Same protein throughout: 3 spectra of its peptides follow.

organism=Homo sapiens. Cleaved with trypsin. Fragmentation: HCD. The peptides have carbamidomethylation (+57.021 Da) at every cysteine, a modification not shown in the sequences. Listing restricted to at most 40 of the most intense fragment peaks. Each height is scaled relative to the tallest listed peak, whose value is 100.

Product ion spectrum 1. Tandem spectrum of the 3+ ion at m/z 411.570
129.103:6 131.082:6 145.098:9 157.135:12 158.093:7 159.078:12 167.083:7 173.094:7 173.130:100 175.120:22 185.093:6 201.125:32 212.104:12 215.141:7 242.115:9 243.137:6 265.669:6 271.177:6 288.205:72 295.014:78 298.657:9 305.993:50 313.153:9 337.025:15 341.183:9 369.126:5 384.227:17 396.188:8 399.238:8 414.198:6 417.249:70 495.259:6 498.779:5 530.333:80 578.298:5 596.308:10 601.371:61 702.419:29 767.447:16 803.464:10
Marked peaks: 175.12 = y1; 288.21 = y2; 417.25 = y3; 530.33 = y4; 265.67 = y4 2+; 601.37 = y5; 702.42 = y6; 803.46 = y7; 201.13 = b2; 158.09 = y1-NH3; 271.18 = y2-NH3; 399.24 = y3-H2O; 341.18 = b4-H2O; 173.13 = a2; 131.08 = int. AS-CO; 145.10 = int. AT-CO; 159.08 = int. AS; 173.09 = int. AT; 215.14 = int. IE-CO; 243.14 = int. IE
Peptide: TVASATTAIEIR, 99%

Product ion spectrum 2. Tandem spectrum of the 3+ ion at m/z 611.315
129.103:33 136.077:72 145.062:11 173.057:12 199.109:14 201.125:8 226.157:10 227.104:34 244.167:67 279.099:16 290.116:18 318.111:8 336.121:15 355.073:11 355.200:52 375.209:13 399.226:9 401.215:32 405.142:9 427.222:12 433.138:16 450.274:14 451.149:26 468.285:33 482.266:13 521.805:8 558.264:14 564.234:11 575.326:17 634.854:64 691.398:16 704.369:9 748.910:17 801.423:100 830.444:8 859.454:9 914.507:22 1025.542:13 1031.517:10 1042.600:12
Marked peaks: 244.17 = y2; 375.21 = y3; 575.33 = y5; 704.37 = y6; 801.42 = y7; 401.22 = y7 2+; 914.51 = y8; 1042.60 = y9; 521.81 = y9 2+; 634.85 = y11 2+; 691.40 = y12 2+; 748.91 = y13 2+; 830.44 = y14 2+; 173.06 = b2; 336.12 = b3; 451.15 = b4; 564.23 = b5; 1031.52 = b9; 129.10 = y1-H2O; 226.16 = y2-H2O; 318.11 = b3-H2O; 433.14 = b4-H2O; 145.06 = a2; 199.11 = int. PE-CO; 201.13 = int. SL; 227.10 = int. PE; 279.10 = int. YD; 355.20 = int. PEK; 427.22 = int. LPES; 468.29 = int. LPEK; 558.26 = int. PESLM; 136.08 = immonium Y
Peptide: N[+0.9840]GYDLPEKLPESLMPK, 99%

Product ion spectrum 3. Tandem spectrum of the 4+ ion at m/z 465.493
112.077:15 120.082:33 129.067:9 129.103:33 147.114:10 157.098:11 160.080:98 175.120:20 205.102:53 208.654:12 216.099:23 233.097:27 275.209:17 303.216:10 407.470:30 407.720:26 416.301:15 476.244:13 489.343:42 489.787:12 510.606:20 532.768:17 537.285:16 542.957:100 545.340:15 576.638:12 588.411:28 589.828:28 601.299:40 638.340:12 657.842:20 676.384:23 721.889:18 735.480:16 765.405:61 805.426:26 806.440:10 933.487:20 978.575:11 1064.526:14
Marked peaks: 175.12 = y1; 303.22 = y2; 416.30 = y3; 208.65 = y3 2+; 545.34 = y4; 676.38 = y5; 805.43 = y6; 933.49 = y7; 1064.53 = y8; 532.77 = y8 2+; 601.30 = y9 2+; 657.84 = y10 2+; 721.89 = y11 2+; 765.41 = y12 2+; 510.61 = y12 3+; 542.96 = y13 3+; 407.47 = y13 4+; 576.64 = y14 3+; 233.10 = b2; 205.10 = a2; 407.72 = y13 4+ isotope
Peptide: MTPSKIHMQEMELKR, 99%

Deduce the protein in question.
RalBP1-associated Eps domain-containing protein 1 (REPS1, Q96D71).

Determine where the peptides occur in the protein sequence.
TVASATTAIEIR (258-269), NGYDLPEKLPESLMPK (355-370), MTPSKIHMQEMELKR (458-472).

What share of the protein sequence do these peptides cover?
5% (43 of 796 residues).